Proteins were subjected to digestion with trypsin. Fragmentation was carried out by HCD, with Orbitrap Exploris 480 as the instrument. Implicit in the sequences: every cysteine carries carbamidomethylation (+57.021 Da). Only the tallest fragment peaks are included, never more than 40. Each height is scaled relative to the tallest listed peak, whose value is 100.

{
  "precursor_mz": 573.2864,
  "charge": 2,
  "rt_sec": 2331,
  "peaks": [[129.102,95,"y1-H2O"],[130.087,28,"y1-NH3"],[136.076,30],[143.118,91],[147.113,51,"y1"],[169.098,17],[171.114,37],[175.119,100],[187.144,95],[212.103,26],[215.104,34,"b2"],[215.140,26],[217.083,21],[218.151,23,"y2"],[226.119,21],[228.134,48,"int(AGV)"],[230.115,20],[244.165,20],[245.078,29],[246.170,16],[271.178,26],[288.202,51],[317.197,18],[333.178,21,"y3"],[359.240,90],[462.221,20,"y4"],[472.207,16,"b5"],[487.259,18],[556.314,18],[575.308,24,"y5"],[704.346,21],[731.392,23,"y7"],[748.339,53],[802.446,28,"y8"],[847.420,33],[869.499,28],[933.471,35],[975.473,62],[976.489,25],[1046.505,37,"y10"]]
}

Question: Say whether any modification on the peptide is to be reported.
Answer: Yes, the peptide bears deamidation on N2.

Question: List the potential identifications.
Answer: VN[Deamidated]EAGVIEDAK, probability 0.99